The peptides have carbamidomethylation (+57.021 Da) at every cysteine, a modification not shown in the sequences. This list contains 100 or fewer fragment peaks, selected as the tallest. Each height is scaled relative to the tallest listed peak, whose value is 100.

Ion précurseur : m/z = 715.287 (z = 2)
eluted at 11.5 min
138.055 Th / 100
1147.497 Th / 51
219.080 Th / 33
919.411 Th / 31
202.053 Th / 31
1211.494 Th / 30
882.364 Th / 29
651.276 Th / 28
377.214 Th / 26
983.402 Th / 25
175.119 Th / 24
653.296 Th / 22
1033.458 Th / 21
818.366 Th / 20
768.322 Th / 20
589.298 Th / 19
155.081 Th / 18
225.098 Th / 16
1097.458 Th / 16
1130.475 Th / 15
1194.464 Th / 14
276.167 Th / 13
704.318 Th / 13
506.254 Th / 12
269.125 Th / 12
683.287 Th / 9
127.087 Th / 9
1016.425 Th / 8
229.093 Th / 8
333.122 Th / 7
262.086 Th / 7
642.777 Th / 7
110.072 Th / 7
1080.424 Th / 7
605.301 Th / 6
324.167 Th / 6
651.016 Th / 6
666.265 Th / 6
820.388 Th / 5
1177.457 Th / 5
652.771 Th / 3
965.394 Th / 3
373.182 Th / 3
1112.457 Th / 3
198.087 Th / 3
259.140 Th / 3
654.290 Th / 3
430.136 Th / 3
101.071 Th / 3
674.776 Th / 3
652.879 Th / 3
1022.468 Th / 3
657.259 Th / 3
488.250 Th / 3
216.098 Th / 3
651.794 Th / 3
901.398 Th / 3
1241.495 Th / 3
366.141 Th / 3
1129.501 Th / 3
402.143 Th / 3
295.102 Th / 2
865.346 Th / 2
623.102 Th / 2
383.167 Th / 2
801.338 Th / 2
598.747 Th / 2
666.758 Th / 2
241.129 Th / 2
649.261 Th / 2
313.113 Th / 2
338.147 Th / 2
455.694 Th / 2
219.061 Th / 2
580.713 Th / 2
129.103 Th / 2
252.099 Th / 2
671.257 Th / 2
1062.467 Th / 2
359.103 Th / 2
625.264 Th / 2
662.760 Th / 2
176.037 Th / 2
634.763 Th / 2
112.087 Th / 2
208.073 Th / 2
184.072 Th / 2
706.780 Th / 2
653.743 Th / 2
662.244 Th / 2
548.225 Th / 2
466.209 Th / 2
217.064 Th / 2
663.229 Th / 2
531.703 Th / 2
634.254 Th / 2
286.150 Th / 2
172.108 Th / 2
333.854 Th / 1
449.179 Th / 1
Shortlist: {"AM(+15.99)NNTNDM(+15.99)ETTR": "99%"}
Chemical formula: C52H88N18O25S2
Share of listed intensity explained: 55%
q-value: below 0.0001
Species: Mytilus edulis
Peaks accounted for: 175.12 [y1] | 276.17 [y2] | 377.21 [y3] | 506.25 [y4] | 653.30 [y5] | 768.32 [y6] | 882.36 [y7] | 983.40 [y8] | 1097.46 [y9] | 1211.49 [y10] | 219.08 [b2] | 333.12 [b3] | 662.24 [b6] | 259.14 [y2-NH3] | 488.25 [y4-H2O] | 704.32 [y6-CH4SO] | 818.37 [y7-CH4SO] | 865.35 [y7-NH3] | 919.41 [y8-CH4SO] | 965.39 [y8-H2O] | 1033.46 [y9-CH4SO] | 1080.42 [y9-NH3] | 1147.50 [y10-CH4SO] | 1194.46 [y10-NH3] | 671.26 [y11-NH3(2+)] | 155.08 [b2-CH4SO] | 269.13 [b3-CH4SO] | 383.17 [b4-CH4SO] | 430.14 [b4-NH3] | 683.29 [precursor-CH4SO(2+)] | 706.78 [precursor-NH3(2+)] | 112.09 [immonium R-NH3]

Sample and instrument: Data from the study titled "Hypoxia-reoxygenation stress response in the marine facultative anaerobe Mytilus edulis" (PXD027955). Sample: Mytilus edulis. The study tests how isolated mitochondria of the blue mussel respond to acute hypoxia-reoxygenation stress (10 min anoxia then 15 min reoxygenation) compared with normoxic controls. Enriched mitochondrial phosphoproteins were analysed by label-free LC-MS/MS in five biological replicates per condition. The sample: material: digestive gland mitochondria; extract: phosphoprotein enrichment; treatment: hypoxia-reoxygenation (10 min anoxia, 15 min reoxygenation). The protein sample was treated with trypsin for digestion. Tandem mass spectra were obtained on Q Exactive.